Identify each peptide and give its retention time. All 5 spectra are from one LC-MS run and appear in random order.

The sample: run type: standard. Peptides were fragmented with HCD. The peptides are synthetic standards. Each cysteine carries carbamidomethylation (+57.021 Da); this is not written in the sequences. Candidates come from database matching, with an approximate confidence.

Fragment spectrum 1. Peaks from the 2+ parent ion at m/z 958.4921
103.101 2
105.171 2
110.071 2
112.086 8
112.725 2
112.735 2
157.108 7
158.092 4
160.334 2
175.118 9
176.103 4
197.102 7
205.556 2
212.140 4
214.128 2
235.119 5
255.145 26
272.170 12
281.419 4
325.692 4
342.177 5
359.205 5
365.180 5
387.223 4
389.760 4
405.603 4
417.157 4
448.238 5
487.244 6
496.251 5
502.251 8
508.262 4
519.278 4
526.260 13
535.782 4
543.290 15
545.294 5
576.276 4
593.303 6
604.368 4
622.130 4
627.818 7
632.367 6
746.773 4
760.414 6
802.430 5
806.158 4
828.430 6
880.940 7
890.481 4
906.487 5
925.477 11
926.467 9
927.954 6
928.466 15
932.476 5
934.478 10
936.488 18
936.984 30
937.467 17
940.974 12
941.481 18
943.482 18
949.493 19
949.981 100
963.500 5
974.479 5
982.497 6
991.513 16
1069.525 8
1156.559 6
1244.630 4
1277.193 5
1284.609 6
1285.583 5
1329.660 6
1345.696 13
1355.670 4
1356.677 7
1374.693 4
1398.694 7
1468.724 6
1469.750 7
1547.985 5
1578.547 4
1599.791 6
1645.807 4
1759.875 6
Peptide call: RGPHALQSSGPPSTPSSPR, probability 0.99
Assignments: {"precursor-NH3 2+": 949.981, "y2-NH3": 255.145, "precursor-H2O 2+": 949.493, "b10": 991.513, "y5": 543.290, "y5-NH3": 526.260, "y2": 272.170, "y9": 925.477, "b9": 934.478, "y1": 175.118, "b5-NH3": 502.251, "imm R-NH3": 112.086, "y11": 1069.525, "y1-H2O": 157.108, "b13-H2O 2+": 627.818, "b14-NH3": 1356.677, "b2-NH3": 197.102, "y10": 982.497, "y18": 1759.875, "y12": 1156.559, "y8": 828.430, "b7": 760.414, "b6": 632.367, "y13": 1284.609, "b12 2+": 593.303, "y15": 1468.724, "b10-H2O 2+": 487.244, "y3-NH3": 342.177, "b4": 448.238, "b10-NH3": 974.479, "internal PH": 235.119, "a9": 906.487, "y3": 359.205, "b10 2+": 496.251, "b14-H2O": 1355.670, "a6": 604.368, "b5": 519.278, "y1-NH3": 158.092, "b11-H2O 2+": 535.782, "b2": 214.128, "imm H": 110.071}
RT (min): 17.2

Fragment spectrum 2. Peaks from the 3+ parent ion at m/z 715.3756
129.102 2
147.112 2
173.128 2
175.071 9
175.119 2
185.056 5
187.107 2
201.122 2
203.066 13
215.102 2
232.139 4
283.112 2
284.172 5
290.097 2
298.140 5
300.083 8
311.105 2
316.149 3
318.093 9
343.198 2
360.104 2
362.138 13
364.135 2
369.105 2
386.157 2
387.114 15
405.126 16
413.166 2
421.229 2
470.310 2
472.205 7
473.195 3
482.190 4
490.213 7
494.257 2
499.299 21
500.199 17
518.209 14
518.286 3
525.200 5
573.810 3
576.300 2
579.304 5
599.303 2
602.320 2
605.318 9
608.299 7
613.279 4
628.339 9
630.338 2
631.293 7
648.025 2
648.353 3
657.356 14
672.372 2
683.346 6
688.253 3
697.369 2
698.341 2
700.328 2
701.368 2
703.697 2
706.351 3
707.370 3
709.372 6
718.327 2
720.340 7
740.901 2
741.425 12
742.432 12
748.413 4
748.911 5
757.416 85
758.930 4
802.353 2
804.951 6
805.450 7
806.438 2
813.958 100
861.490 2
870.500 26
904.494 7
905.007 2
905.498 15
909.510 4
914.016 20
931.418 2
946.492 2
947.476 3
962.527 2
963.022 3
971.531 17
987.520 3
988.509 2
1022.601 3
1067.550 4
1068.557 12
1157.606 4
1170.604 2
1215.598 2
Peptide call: DSDSLLSLRPLNIDSPHHK, probability 0.99
Assignments: {"y14 2+": 813.958, "y13 2+": 757.416, "y15 2+": 870.500, "y16 2+": 914.016, "b5-H2O": 500.199, "y17 2+": 971.531, "b4": 405.126, "y16-NH3 2+": 905.498, "b4-H2O": 387.114, "b5": 518.209, "y11 2+": 657.356, "b2": 203.066, "a2": 175.071, "b3": 318.093, "y5": 605.318, "b3-H2O": 300.083, "b6": 631.293, "y6": 720.340, "y14-NH3 2+": 805.450, "a5": 490.213, "precursor-H2O 3+": 709.372, "y14-H2O 2+": 804.951, "y13-H2O 2+ isotope": 748.911, "b2-H2O": 185.056, "y2": 284.172, "internal DSL-H2O": 298.140, "y10 2+": 579.304, "y13-H2O 2+": 748.413, "b6-H2O": 613.279, "y10": 1157.606, "b9": 987.520, "internal DSL": 316.149, "y8": 947.476, "y17-NH3 2+": 963.022, "y11-H2O 2+": 648.353, "y4": 518.286, "y16-H2O 2+": 905.007, "y1-H2O": 129.102, "a3": 290.097, "y15-H2O 2+": 861.490, "y1": 147.112, "y17-H2O 2+": 962.527, "internal SL": 201.122, "b7": 718.327, "y17 3+": 648.025, "internal LSLR": 470.310, "b9 2+": 494.257, "internal SL-CO": 173.128, "y3": 421.229}
RT (min): 39.1

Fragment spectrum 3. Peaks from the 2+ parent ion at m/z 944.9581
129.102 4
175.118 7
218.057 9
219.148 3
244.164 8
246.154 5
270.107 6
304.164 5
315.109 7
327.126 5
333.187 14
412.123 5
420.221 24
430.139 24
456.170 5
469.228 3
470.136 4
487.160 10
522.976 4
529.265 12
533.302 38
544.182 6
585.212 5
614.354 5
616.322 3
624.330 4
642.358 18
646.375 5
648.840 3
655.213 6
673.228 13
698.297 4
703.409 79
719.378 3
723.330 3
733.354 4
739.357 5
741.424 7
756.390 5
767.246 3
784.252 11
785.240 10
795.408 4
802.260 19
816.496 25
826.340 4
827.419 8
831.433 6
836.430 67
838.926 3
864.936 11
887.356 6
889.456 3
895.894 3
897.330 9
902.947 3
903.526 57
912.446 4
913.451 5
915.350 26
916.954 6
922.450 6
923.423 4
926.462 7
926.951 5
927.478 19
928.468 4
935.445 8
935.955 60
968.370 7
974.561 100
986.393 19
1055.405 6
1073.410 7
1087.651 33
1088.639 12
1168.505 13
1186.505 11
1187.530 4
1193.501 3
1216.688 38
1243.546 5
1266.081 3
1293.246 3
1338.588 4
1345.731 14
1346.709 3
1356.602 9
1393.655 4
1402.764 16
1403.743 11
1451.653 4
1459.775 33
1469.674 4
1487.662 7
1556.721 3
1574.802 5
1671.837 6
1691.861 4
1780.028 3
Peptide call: CGPDGGEEIASIGILSSAR, probability 0.99
Assignments: {"y10": 974.561, "y7": 703.409, "y17 2+": 836.430, "precursor-H2O 2+": 935.955, "y9": 903.526, "y5": 533.302, "y12": 1216.688, "y15": 1459.775, "y11": 1087.651, "b9": 915.350, "y8": 816.496, "y4": 420.221, "b4": 430.139, "b8": 802.260, "b10": 986.393, "y14": 1402.764, "y13": 1345.731, "y3": 333.187, "b12-H2O": 1168.505, "b7": 673.228, "b8-H2O": 784.252, "b12": 1186.505, "y18 2+": 864.936, "b5": 487.160, "b9-H2O": 897.330, "b14": 1356.602, "b2": 218.057, "y17-H2O 2+": 827.419, "y1": 175.118, "b10-H2O": 968.370, "b3": 315.109, "b11": 1073.410, "b7-H2O": 655.213, "y17": 1671.837, "b11-H2O": 1055.405, "a9": 887.356, "b6": 544.182, "internal GPD": 270.107, "y16": 1574.802, "internal PDGGEE": 585.212, "b4-H2O": 412.123, "y2": 246.154, "internal PDGGE": 456.170, "b13": 1243.546, "b15": 1469.674, "b14-H2O": 1338.588, "b16": 1556.721}
RT (min): 43.9

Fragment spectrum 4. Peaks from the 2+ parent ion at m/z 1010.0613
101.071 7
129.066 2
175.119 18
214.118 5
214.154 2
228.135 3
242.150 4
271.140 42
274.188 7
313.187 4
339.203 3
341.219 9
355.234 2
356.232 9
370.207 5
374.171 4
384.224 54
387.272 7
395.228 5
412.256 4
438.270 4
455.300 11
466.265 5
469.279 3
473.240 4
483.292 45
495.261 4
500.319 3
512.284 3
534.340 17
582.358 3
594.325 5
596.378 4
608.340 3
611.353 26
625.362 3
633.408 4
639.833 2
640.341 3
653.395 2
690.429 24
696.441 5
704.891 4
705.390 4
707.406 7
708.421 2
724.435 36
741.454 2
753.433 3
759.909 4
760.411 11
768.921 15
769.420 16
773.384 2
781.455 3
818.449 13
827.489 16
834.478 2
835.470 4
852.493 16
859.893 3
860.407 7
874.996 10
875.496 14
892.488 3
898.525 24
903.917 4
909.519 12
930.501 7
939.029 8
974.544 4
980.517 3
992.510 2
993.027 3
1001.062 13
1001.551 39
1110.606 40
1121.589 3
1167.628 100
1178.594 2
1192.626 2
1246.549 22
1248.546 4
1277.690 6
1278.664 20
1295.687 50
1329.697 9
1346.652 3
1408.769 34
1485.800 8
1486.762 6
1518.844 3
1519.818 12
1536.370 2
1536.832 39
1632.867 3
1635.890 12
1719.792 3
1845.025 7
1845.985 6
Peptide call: AAQLVQLQGPDAHGVFLVR, probability 0.99
Assignments: {"y11": 1167.628, "b4": 384.224, "y12": 1295.687, "b5": 483.292, "b3": 271.140, "y10": 1110.606, "y14": 1536.832, "precursor-NH3 2+": 1001.551, "b7": 724.435, "y13": 1408.769, "b6": 611.353, "y8": 898.525, "y6": 690.429, "y12-NH3": 1278.664, "y1": 175.119, "y4": 534.340, "b8": 852.493, "y14 2+ isotope": 769.420, "y7": 827.489, "y14 2+": 768.921, "y16 2+ isotope": 875.496, "y15 2+": 818.449, "precursor-H2O 2+": 1001.062, "b9": 909.519, "y15": 1635.890, "y14-NH3": 1519.818, "a5": 455.300, "y14-NH3 2+": 760.411, "y16 2+": 874.996, "b13": 1329.697, "internal QLV": 341.219, "a4": 356.232, "y17 2+": 939.029, "imm Q": 101.071, "y2": 274.188, "y3": 387.272, "y17-NH3 2+": 930.501, "b7-NH3": 707.406, "y12-H2O": 1277.690, "b5-NH3": 466.265, "b6-NH3": 594.325, "internal QLQ": 370.207, "a7": 696.441, "internal AQLV": 412.256, "y13 2+ isotope": 705.390, "y13 2+": 704.891, "internal AQL": 313.187, "y14-H2O 2+": 759.909, "internal QL": 242.150, "y5": 633.408, "b8-NH3": 835.470, "y18 2+": 974.544, "internal QLVQ": 469.279, "b11": 1121.589, "b9-NH3": 892.488, "b16": 1632.867, "internal VQ": 228.135, "y12-NH3 2+ isotope": 640.341, "b12": 1192.626, "internal QL-CO": 214.154, "y12-NH3 2+": 639.833, "b8-H2O": 834.478}
RT (min): 42.8

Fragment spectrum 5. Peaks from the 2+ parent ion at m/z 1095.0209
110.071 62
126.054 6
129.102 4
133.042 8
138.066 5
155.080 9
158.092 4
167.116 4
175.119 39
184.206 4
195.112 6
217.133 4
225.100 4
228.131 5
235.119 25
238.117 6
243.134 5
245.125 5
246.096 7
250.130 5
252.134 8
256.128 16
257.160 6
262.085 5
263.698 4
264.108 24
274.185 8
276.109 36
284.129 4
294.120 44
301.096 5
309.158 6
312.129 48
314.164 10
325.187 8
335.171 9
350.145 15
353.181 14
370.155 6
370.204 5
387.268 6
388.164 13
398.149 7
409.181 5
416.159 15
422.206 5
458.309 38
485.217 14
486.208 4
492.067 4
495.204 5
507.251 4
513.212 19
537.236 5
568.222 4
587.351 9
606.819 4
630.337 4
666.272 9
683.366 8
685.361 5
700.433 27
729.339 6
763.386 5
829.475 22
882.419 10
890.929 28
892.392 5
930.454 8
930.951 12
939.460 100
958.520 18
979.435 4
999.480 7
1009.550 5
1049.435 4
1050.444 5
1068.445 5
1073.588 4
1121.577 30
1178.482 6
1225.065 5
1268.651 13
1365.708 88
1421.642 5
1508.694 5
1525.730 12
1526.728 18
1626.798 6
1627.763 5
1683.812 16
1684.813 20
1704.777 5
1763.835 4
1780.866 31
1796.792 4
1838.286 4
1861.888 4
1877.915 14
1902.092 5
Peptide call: SSHPPGTCPFYEELEALVR, probability 0.99
Assignments: {"y16 2+": 939.460, "y11": 1365.708, "imm H": 110.071, "b3": 312.129, "b3-H2O": 294.120, "y1": 175.119, "y4": 458.309, "y15": 1780.866, "y9": 1121.577, "y15 2+": 890.929, "y6": 700.433, "internal HP": 235.119, "y7": 829.475, "y14 isotope": 1684.813, "internal PPGTC": 513.212, "y12 isotope": 1526.728, "y8": 958.520, "y14": 1683.812, "internal PGT": 256.128, "internal PGTC": 416.159, "internal PPGT": 353.181, "y16": 1877.915, "y10": 1268.651, "y16-NH3 2+": 930.951, "y12": 1525.730, "y15-NH3 2+": 882.419, "internal PFYEE": 666.272, "internal PG": 155.080, "y5": 587.351, "y11 2+": 683.366, "internal PPG": 252.134, "y2": 274.185, "y16-H2O 2+": 930.454, "imm C(cam)": 133.042, "y17-NH3 2+": 999.480, "internal PGT-H2O": 238.117, "y13": 1626.798, "y2-NH3": 257.160, "y3": 387.268, "internal PP": 195.112, "y12-NH3": 1508.694, "b10-H2O": 1050.444, "internal TC": 262.085, "internal PFYE": 537.236, "b10": 1068.445, "b4": 409.181, "y12 2+": 763.386, "internal EL": 243.134, "y15-NH3": 1763.835, "y1-NH3": 158.092, "internal SH": 225.100, "internal PP-CO": 167.116, "internal CPFY": 568.222}
RT (min): 52.8